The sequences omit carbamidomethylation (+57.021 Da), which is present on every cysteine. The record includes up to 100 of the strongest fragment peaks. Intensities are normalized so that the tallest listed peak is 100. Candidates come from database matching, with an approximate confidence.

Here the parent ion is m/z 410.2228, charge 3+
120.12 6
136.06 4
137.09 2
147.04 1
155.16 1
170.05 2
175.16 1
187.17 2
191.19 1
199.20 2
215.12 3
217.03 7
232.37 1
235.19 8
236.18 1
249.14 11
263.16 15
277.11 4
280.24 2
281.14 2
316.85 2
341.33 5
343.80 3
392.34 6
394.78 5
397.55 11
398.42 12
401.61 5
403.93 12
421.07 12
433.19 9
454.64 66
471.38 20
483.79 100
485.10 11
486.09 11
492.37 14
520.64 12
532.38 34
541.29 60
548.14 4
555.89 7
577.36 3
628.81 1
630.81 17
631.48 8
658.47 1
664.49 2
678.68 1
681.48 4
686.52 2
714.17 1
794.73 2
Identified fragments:
- 235.19: a_2
- 263.16: b_2
- 341.33: y_5++
- 397.55: y_6++
- 433.19: y_7++
- 483.79: y_8++
- 532.38: y_9-H2O++
- 541.29: y_9++
- 548.14: b_5
- 681.48: y_5
Hits:
  FDTAINEFK(+8.01)K(+8.01) (near certain, 99%)
Precursor mass error: -0.4 ppm; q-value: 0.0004; Precursor neutral mass: 1227.647 Da

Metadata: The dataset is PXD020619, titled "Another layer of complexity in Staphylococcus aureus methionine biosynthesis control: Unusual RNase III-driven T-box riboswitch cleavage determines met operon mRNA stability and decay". Sample: Staphylococcus aureus subsp. aureus str. Newman. Recorded for this sample: strain: Newman; material: cells; medium: chemically defined medium without methionine; treatment: methionine addition after methionine deprivation; dose: 10 mM methionine. The digesting enzyme was trypsin. Expect fragment mass errors of up to 0.5 m/z.